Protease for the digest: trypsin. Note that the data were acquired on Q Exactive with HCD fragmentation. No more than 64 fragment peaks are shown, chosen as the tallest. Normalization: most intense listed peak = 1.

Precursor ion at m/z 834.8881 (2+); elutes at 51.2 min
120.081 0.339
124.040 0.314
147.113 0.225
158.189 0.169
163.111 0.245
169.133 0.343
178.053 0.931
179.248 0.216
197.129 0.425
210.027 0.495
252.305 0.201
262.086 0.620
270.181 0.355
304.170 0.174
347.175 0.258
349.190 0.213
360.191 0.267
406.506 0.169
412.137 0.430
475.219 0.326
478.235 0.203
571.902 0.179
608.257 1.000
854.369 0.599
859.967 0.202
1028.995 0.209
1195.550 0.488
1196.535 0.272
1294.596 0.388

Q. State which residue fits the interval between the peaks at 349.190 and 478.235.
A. A residue mass of 129.043, that of glutamate (E), matches the observed gap of 129.045.

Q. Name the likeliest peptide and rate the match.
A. GM(ox)GLVNNIFNDEAMK [99%]

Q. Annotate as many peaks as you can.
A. [(262.086, "b3"), (854.369, "y7"), (1195.550, "y10"), (1294.596, "y11"), (270.181, "internal GLV"), (120.081, "imm(F)"), (475.219, "y8-H2O^2"), (147.113, "y1"), (349.190, "y3"), (478.235, "y4")]

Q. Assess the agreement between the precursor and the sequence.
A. The computed m/z is 834.8896; the error is therefore -1.8 ppm.

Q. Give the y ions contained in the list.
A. y1, y3, y4, y7, y10 and y11.

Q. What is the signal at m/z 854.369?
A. The annotation at m/z 854.369 is y7, which stands for the last 7 residues (FNDEAMK), charge 1+.

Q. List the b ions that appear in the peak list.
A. b3.